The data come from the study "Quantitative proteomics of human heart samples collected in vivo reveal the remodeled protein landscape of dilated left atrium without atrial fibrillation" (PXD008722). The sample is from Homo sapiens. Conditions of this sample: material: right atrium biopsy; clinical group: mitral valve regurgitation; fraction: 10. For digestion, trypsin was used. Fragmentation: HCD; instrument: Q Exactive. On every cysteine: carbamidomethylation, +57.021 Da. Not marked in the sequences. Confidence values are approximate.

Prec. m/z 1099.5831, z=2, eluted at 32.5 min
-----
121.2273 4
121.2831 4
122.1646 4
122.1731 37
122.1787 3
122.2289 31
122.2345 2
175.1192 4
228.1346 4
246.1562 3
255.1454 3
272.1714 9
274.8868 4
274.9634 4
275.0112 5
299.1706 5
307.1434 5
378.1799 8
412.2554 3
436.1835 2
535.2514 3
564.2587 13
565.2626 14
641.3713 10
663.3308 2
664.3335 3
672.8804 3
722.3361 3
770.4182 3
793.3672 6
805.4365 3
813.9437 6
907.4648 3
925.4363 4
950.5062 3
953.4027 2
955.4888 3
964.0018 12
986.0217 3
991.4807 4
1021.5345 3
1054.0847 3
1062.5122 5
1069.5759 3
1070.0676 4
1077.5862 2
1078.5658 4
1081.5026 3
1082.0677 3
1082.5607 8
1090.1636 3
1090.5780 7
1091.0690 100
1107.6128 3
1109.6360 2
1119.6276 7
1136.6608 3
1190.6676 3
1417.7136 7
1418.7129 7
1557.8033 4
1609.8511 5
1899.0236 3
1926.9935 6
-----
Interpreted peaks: 175.1192 y1, 272.1714 y2, 641.3713 y6, 770.4182 y7, 1136.6608 y10, 672.8804 y12^2+, 813.9437 y15^2+, 950.5062 y17^2+, 986.0217 y18^2+, 228.1346 b2, 299.1706 b3, 412.2554 b4, 991.4807 b9, 1062.5122 b10, 1557.8033 b14, 907.4648 b17^2+, 1926.9935 b18, 964.0018 b18^2+, 255.1454 y2-NH3, 1119.6276 y10-NH3, 1190.6676 y11-NH3, 1609.8511 y15-NH3, 805.4365 y15-NH3^2+, 955.4888 b18-NH3^2+, 1090.5780 precursor-H2O^2+, 1091.0690 precursor-NH3^2+
Sequence: NLALCPANHAPLREQGAIPR, probability 99%
Precursor mass error: -1.0 ppm; Explained intensity: 49%; Backbone bonds with an ion: 12 of 19; Source protein: Catenin beta-1 (CTNNB1, P35222); Position in protein: 516-535; Organism: Homo sapiens; Neutral mass: 2197.152 Da; Order taken from the database: N1-L2, P6-N8, P11-R13, Q15-A17